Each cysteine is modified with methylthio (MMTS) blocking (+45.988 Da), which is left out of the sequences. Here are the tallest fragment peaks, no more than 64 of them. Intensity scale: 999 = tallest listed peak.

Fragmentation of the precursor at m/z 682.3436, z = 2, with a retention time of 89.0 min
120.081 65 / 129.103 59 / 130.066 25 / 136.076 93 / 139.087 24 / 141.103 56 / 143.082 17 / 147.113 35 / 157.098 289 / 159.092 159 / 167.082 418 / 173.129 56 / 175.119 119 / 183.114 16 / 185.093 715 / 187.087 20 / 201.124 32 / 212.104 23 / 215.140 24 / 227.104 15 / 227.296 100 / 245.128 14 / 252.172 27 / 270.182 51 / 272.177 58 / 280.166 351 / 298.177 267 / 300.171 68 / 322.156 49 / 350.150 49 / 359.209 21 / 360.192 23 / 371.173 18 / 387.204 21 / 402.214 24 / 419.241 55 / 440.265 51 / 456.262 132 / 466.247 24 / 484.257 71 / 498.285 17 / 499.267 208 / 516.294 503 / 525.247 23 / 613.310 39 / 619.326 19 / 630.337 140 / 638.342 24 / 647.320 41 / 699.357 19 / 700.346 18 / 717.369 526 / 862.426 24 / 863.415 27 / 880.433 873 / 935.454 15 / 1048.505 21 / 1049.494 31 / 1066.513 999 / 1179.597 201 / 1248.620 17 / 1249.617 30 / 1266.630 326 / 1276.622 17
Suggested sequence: PSIWYSNPPFR [0.99]
Error: +0.4 ppm
Cleavages seen: 9 of 10
Peptide ends: one end was not made by the enzyme
Order taken from the database: P9-F10
Annotated peaks: 120.081: imm(F), 136.076: imm(Y), 157.098: a_2, 159.092: imm(W), 167.082: b_2-H2O, 173.129: SI-CO internal, 175.119: y_1, 183.114: SI-H2O internal, 185.093: b_2, 201.124: SI internal, 212.104: NP internal, 245.128: PF internal, 270.182: a_3, 272.177: IW-CO internal, 280.166: b_3-H2O, 298.177: b_3, 300.171: IW internal, 322.156: WY-CO internal, 350.150: WY internal, 387.204: SIW internal, 402.214: y_3-NH3, 419.241: y_3, 456.262: a_4, 466.247: b_4-H2O, 484.257: b_4, 498.285: y_4-H2O, 499.267: y_4-NH3, 516.294: y_4, 525.247: y_8-NH3^2+, 613.310: y_5-NH3, 619.326: a_5, 630.337: y_5, 647.320: b_5, 699.357: y_6-H2O, 700.346: y_6-NH3, 717.369: y_6, 862.426: y_7-H2O, 863.415: y_7-NH3, 880.433: y_7, 1048.505: y_8-H2O, 1049.494: y_8-NH3, 1066.513: y_8, 1179.597: y_9, 1248.620: y_10-H2O, 1266.630: y_10

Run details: Taxonomy: Arabidopsis thaliana. Enzyme used for proteolysis: trypsin. How were the spectra acquired? On Orbitrap Exploris 480, using HCD.